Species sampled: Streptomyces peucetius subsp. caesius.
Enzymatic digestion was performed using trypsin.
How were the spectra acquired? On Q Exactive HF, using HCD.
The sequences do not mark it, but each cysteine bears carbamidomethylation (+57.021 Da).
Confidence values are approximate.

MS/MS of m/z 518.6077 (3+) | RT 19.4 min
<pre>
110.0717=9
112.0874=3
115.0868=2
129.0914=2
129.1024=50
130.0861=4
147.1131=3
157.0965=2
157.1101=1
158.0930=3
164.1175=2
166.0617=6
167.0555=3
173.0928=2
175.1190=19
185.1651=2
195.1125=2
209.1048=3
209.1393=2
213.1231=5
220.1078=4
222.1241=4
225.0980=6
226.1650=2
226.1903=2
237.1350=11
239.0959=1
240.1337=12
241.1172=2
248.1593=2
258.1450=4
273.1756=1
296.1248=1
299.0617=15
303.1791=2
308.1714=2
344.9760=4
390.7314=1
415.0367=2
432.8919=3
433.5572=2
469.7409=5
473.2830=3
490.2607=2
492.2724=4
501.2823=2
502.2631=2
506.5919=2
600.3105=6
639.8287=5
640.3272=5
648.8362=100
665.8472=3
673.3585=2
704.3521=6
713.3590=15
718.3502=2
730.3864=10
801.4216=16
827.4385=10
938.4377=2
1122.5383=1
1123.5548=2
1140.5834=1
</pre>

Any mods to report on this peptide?
Negative.

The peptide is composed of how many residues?
14 residues in total.

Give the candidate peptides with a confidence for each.
KEPSERPGAENLAR
Conf.: 0.99

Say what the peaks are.
112.0874 (imm(R-NH3)); 157.1101 (y1-H2O); 158.0930 (y1-NH3); 175.1190 (y1); 240.1337 (b2-H2O); 241.1172 (b2-NH3); 258.1450 (b2); 432.8919 (y12^3+); 473.2830 (y4); 492.2724 (y9^2+); 600.3105 (y11^2+); 639.8287 (y12-H2O^2+); 640.3272 (y12-NH3^2+); 648.8362 (y12^2+); 673.3585 (y6); 704.3521 (y13-H2O^2+); 713.3590 (y13^2+); 730.3864 (y7); 827.4385 (y8)